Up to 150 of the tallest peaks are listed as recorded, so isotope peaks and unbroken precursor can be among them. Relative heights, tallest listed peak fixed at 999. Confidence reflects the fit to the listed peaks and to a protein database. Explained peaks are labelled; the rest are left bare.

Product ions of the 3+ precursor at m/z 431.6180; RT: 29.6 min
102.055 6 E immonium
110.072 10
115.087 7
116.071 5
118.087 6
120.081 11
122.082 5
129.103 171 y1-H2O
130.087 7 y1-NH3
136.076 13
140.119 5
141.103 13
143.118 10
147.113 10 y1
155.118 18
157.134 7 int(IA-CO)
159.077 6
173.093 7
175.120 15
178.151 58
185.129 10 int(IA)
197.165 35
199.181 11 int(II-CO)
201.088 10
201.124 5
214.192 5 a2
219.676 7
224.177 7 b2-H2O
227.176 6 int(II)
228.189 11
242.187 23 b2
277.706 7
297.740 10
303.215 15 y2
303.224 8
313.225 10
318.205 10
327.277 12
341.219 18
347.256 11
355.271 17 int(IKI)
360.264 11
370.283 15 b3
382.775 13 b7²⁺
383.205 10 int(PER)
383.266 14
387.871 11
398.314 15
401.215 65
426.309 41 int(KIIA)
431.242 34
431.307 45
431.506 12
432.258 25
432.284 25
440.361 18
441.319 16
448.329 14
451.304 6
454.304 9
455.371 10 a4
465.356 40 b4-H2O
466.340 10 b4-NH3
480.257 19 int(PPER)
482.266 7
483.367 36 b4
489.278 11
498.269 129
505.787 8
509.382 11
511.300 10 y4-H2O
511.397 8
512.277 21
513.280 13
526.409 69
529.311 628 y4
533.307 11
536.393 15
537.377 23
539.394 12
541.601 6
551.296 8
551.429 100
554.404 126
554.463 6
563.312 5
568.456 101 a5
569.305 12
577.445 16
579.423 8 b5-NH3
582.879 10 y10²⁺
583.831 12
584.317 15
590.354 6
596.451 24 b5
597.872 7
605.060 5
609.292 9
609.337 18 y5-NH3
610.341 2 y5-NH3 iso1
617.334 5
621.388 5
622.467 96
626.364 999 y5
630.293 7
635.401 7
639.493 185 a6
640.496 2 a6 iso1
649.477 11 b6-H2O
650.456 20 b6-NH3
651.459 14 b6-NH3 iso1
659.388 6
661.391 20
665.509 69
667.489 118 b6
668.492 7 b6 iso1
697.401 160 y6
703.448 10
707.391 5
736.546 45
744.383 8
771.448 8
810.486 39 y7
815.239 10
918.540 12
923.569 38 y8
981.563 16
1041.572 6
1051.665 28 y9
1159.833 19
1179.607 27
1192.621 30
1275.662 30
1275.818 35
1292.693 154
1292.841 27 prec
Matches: {"KIKIIAPPERK": "confident, 99%"}
Molecular formula: C60H109N17O14; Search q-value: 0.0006; Order not shown by the fragments: P8-E9

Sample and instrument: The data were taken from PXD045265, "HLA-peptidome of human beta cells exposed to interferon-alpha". Sample source (organism): Homo sapiens. Sample details: strain: ECN90 beta-cell line; material: pancreatic beta cells; treatment: interferon-alpha; fraction: odd HPLC fractions pool. Measurement was carried out with no protease digestion. The peptides were measured on Q Exactive HF.